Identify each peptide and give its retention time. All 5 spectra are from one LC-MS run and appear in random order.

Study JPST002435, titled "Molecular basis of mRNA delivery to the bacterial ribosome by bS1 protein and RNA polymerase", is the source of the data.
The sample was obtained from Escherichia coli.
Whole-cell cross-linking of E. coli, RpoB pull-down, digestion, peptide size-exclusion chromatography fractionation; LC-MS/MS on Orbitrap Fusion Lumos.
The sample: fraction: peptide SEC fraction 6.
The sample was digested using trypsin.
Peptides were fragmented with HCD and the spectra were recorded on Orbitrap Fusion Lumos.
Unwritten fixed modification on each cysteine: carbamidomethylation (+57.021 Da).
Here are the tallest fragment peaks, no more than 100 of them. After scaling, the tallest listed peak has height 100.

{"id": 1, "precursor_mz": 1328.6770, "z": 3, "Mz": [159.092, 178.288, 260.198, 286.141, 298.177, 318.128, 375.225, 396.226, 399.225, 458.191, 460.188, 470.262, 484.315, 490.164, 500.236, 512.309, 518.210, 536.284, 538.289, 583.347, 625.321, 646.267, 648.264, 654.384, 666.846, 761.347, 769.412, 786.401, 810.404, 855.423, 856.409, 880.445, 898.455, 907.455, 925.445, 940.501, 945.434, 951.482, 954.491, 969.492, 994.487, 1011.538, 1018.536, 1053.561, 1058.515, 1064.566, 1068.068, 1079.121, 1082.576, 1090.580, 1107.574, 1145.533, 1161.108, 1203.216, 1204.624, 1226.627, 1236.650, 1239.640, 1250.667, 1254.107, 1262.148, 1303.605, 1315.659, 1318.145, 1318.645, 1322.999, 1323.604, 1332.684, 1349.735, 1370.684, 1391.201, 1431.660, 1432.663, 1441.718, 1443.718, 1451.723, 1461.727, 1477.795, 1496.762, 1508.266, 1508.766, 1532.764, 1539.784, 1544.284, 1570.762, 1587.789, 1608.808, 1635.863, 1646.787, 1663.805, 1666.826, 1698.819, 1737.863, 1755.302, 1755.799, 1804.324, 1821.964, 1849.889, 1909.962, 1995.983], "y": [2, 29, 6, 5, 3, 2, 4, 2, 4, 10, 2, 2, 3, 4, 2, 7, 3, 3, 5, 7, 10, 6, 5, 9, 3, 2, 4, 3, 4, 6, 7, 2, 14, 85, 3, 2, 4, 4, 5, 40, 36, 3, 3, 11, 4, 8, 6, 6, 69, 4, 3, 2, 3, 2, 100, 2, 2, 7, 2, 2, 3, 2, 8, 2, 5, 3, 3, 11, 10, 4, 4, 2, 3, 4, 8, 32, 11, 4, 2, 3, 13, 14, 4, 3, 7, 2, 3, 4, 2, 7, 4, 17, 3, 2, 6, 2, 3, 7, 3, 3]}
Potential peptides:
1. GDLLLAADEALPAVQSASVDVVWMAEQPLSPGQSYDIK (prob. 99%)
Peak identities:
159.092 imm W
260.198 y2
286.141 b3
298.177 internal PLS
318.128 internal WM
375.225 y3
396.226 internal PAVQ
399.225 b4
460.188 internal MAEQ
484.315 a5
512.309 b5
518.210 internal WMAE
538.289 y4
583.347 b6
625.321 y5
648.264 internal PGQSYD
654.384 b7
666.846 y12 2+
769.412 b8
810.404 y7
880.445 b9-H2O
898.455 b9
907.455 y8
925.445 y16 2+
951.482 b10-H2O
969.492 b10
994.487 y9
1064.566 b11-H2O
1082.576 b11
1107.574 y10
1204.624 y11
1250.667 b13
1254.107 y23 2+
1315.659 y12-NH3
1318.145 y24 2+
1318.645 y24 2+ M+1
1322.999 precursor-NH3 3+
1332.684 y12
1349.735 b14
1443.718 y13-H2O
1451.723 y27 2+
1461.727 y13
1477.795 b15
1508.266 y28 2+
1532.764 y14
1635.863 b17
1646.787 y15-NH3
1663.805 y15
1821.964 b19
1849.889 y16
Retention time: 98.2 min

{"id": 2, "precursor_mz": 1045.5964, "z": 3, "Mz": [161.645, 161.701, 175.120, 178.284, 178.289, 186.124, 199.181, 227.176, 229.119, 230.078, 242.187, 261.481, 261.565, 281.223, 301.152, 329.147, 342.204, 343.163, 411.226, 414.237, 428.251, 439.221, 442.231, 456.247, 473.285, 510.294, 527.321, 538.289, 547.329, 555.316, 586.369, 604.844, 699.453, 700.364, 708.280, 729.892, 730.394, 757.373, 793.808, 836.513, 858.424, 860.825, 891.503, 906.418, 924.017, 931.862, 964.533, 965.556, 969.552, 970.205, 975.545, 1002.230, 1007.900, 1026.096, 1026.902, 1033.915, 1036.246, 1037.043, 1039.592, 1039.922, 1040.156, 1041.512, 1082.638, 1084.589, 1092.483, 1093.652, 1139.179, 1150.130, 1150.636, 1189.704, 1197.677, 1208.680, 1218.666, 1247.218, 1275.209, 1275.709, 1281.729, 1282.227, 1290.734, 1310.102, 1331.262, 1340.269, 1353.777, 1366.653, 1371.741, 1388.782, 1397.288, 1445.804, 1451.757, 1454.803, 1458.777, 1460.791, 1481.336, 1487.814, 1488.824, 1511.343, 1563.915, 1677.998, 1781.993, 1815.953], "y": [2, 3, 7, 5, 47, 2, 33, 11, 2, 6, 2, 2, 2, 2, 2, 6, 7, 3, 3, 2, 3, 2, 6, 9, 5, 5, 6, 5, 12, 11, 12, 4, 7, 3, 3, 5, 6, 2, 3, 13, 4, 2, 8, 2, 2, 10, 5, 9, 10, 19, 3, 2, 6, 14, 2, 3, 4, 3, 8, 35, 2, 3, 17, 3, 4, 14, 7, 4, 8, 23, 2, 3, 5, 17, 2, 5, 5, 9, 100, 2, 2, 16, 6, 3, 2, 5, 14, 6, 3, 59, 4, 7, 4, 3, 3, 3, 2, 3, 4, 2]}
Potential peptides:
1. LIDNVSDTLILRPLISYDKEHIINLAR (prob. 99%)
Peak identities:
175.120 y1
199.181 a2
227.176 b2
229.119 internal ID
230.078 internal DN
301.152 internal NVS
329.147 internal DNV
342.204 b3
343.163 internal IDN
428.251 a4
439.221 b4-NH3
442.231 internal IDNV
456.247 b4
473.285 y4
527.321 a5
538.289 b5-NH3
547.329 y9 2+
555.316 b5
586.369 y5
604.844 y10 2+
699.453 y6
729.892 y12 2+
730.394 y12 2+ M+1
757.373 b7
836.513 y7
858.424 b8
891.503 y15 2+
931.862 y24 3+
965.556 y8
969.552 y16 2+
970.205 y25 3+
1007.900 y26 3+
1026.096 y17 2+
1039.592 precursor-H2O 3+
1039.922 precursor-NH3 3+
1082.638 y18 2+
1084.589 b10
1093.652 y9
1139.179 y19 2+
1150.130 b20 2+
1150.636 b20 2+ M+1
1189.704 y20 2+
1197.677 b11
1208.680 y10
1218.666 b21 2+
1247.218 y21 2+
1275.209 b22 2+
1275.709 b22 2+ M+1
1281.729 y22-H2O 2+
1282.227 y22-NH3 2+
1290.734 y22 2+
1331.262 y23-H2O 2+
1340.269 y23 2+
1353.777 b12
1371.741 y11
1388.782 b24 2+
1397.288 y24 2+
1445.804 y25-H2O 2+
1454.803 y25 2+
1458.777 y12
1511.343 y26 2+
1563.915 b14
1781.993 y15
Retention time: 46.1 min

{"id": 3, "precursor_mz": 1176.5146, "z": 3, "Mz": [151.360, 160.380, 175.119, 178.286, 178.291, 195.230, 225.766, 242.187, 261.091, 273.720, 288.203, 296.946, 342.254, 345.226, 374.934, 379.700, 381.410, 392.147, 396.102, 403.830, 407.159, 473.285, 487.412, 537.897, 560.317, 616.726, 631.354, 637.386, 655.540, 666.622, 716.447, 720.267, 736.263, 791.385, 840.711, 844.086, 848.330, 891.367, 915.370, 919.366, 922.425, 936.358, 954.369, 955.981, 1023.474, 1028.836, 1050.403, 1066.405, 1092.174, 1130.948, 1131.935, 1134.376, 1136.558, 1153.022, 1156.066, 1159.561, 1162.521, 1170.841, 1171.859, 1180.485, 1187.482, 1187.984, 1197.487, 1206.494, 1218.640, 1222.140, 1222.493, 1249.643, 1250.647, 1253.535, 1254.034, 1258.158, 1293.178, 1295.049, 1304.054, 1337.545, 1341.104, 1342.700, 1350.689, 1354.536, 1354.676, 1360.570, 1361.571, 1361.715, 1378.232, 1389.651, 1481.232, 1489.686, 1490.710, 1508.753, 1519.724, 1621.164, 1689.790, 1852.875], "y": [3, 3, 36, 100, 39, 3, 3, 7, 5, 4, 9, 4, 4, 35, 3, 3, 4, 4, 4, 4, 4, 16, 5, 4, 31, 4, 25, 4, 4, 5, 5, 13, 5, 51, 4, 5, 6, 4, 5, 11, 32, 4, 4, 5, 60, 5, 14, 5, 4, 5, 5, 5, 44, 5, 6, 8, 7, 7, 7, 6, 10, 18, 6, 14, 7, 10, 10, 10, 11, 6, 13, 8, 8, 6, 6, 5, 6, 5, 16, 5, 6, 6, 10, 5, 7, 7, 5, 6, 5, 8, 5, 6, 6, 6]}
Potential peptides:
1. GSMEEWQAMGVMNYEM[Oxidation]ESATLLTMCASQGLR (prob. 85%)
2. GSMEEWQAMGVM[Oxidation]NYEMESATLLTMCASQGLR (prob. 10%)
Peak identities (first sequence):
175.119 y1
261.091 internal ME
288.203 y2
345.226 y3
407.159 internal NYE
473.285 y4
560.317 y5
631.354 y6
720.267 b6
791.385 y7
848.330 b7
891.367 a8
919.366 b8
922.425 y8
1023.474 y9
1050.403 b9
1136.558 y10
1170.841 precursor-NH3 3+
1206.494 b11
1249.643 y11
1250.647 y11 M+1
1337.545 b12
1350.689 y12
1508.753 y14
Retention time: 100.4 min

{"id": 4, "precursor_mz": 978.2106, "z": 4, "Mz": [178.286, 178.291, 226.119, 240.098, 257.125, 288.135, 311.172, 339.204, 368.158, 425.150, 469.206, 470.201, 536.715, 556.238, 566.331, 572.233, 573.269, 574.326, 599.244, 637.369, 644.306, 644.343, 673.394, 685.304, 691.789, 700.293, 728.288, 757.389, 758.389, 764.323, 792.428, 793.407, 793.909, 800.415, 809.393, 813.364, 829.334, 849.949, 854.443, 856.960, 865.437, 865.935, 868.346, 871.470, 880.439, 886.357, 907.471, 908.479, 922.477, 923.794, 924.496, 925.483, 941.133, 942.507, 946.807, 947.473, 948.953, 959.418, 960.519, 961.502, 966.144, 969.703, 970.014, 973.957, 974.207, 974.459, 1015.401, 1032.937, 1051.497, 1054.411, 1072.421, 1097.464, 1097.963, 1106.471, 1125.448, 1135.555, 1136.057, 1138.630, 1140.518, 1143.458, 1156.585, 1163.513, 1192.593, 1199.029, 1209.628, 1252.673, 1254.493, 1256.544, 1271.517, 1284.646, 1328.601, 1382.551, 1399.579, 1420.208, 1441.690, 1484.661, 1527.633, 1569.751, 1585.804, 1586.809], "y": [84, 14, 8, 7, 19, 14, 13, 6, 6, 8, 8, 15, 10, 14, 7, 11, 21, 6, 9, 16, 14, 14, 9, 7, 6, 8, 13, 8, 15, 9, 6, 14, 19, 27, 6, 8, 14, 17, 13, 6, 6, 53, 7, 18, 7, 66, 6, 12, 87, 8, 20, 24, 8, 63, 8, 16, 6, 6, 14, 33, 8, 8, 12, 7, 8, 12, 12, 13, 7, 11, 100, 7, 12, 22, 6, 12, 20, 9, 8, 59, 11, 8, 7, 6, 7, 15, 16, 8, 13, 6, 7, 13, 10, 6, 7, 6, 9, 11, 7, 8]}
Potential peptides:
1. GTFPQLNLAPVNFDALFM[Oxidation]NYLQQQAGEGTEEHQDA (prob. 99%)
Peak identities:
226.119 internal PQ
257.125 internal QQ
288.135 b3-H2O
311.172 internal PVN
339.204 internal PQL
425.150 internal M[Oxidation]NY
470.201 y4
536.715 y10 2+
566.331 internal PQLNL
572.233 y11 2+
573.269 internal PVNFD
599.244 y5
637.369 internal PQLNLA
644.306 internal PVNFDA
644.343 b6
700.293 y13 2+
728.288 y6
758.389 b7
764.323 y14 2+
829.334 y7
854.443 b8-NH3
868.346 y8-H2O
871.470 b8
886.357 y8
924.496 b9-H2O
925.483 b9-NH3
942.507 b9
959.418 y17 2+
973.957 precursor-NH3 4+
974.207 precursor-NH3 4+ M+1
974.459 precursor-NH3 4+ M+2
1015.401 y9
1032.937 y18 2+
1054.411 y10-H2O
1072.421 y10
1097.464 y19-H2O 2+
1097.963 y19-NH3 2+
1106.471 y19 2+
1125.448 y11-H2O
1138.630 b11
1143.458 y11
1252.673 b12
1254.493 y12-NH3
1271.517 y12
1382.551 y13-NH3
1399.579 y13
1484.661 y26 2+
1527.633 y14
1585.804 b15
1586.809 b15 M+1
Retention time: 91.9 min

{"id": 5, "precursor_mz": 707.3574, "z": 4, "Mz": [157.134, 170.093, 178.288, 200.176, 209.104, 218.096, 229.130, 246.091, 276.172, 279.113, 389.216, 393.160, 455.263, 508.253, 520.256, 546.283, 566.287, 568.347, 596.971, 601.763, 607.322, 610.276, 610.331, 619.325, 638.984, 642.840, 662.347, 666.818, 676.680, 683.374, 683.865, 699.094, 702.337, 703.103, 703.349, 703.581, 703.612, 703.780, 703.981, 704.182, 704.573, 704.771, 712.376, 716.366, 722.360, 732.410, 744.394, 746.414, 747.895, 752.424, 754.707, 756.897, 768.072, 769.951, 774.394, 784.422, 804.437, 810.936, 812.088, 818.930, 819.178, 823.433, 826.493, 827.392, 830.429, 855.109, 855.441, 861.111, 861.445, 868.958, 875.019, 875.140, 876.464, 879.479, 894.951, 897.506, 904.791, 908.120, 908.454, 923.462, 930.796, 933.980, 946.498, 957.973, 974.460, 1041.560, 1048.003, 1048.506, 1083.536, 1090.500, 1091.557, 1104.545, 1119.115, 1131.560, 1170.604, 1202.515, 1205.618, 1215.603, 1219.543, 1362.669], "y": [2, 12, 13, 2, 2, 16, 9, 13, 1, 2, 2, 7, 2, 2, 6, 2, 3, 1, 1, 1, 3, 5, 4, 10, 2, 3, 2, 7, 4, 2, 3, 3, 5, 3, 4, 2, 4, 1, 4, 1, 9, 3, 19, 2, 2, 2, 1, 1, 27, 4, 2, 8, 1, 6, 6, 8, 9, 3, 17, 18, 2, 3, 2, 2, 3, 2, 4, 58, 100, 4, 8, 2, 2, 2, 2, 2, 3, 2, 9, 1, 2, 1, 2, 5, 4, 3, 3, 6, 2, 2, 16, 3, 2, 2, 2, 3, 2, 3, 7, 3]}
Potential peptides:
1. NMFIRPSDEELAGFKPDFIVMNGAK (prob. 99%)
Peak identities:
218.096 a2
246.091 b2
276.172 internal FK
389.216 y4
393.160 b3
520.256 y5
546.283 y10 2+
601.763 b10-NH3 2+
610.276 b10 2+
610.331 y11 2+
619.325 y6
662.347 b5
666.818 b11 2+
683.865 y12 2+
702.337 b12 2+
703.103 precursor-NH3 4+
703.349 internal PDFIVM
712.376 y13 2+
722.360 y20 3+
732.410 y7
747.895 y14 2+
774.394 y21 3+
804.437 y15 2+
812.088 y22 3+
861.111 y23 3+
861.445 y23 3+ M+1
868.958 y16 2+
879.479 y8
904.791 y24 3+
1048.003 b18 2+
1048.506 b18 2+ M+1
1090.500 b9
1091.557 y10
1104.545 b19 2+
1202.515 b10-NH3
1219.543 b10
Retention time: 40.3 min